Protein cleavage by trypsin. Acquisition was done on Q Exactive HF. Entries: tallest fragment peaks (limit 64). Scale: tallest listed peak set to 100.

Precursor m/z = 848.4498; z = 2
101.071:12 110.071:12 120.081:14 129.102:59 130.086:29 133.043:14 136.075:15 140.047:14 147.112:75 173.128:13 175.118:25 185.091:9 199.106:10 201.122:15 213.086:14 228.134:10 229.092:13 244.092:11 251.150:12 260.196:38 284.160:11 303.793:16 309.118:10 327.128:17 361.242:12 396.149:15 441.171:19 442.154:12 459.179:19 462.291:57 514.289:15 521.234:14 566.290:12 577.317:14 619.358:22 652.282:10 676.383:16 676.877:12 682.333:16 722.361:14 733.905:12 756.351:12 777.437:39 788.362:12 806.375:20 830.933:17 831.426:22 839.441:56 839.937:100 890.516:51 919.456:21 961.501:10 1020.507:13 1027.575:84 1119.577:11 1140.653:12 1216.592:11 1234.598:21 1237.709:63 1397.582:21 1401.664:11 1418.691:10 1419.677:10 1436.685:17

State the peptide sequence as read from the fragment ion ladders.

The precursor's neutral mass is 1694.885 Da, given m/z 848.4498 and charge 2+.

Stepping through the y ions from the C-terminus, beginning from water plus a proton (19.018):
y1 147.112: +128.094 = K
y2 260.196: +113.084 = L/I
y3 361.242: +101.046 = T
y4 462.291: +101.049 = T
y5 577.317: +115.026 = D
y6 676.383: +99.066 = V
y7 777.437: +101.054 = T
y8 890.516: +113.079 = L/I
y9 1027.575: +137.059 = H
y10 1140.653: +113.078 = L/I
y11 1237.709: +97.056 = P
From the final y ion to the whole peptide (MH+): 458.18 = an unread stretch

The b ladder begins at 1.007 (a proton) and is read from the N-terminus:
b? 459.179: +458.172 = an unread stretch
b? 806.375: +347.196 = an unread stretch
b? 919.456: +113.081 = L/I
b? 1020.507: +101.051 = T
b? 1119.577: +99.070 = V
b? 1234.598: +115.021 = D
b? 1436.685: +202.087 = a gap that could be A + M, or T + T
Subtract the last b ion from the whole peptide (MH+, less water): 241.20 = a gap that could be K + L/I

These singly charged ions give only part of the sequence: [gap 458.172]PLHLTVDTTLK. Any L could be I.

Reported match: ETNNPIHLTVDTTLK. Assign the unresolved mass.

ETNN weighs 458.176, for the gap of 458.172.
Whole peptide: calculated 1694.884 Da, measured 1694.885.

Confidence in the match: 99%
Annotation: y1 (147.112); y2 (260.196); y3 (361.242); y4 (462.291); y5 (577.317); y6 (676.383); y7 (777.437); y8 (890.516); y9 (1027.575); y9 2+ (514.289); y10 (1140.653); y11 (1237.709); y11 2+ (619.358); b4 (459.179); b7 (806.375); b8 (919.456); b9 (1020.507); b10 (1119.577); b11 (1234.598); b13 (1436.685); y1-H2O (129.102); y1-NH3 (130.086); b2-H2O (213.086); b3-H2O (327.128); b4-H2O (441.171); b4-NH3 (442.154); b6-NH3 (652.282); b7-H2O (788.362); b11-H2O (1216.592); b13-H2O (1418.691); b13-NH3 (1419.677); parent-H2O 2+ (839.441); parent-NH3 2+ (839.937); internal TV-CO (173.128); internal TV (201.122); internal NN (229.092); internal IH (251.150); Imm-H (110.071)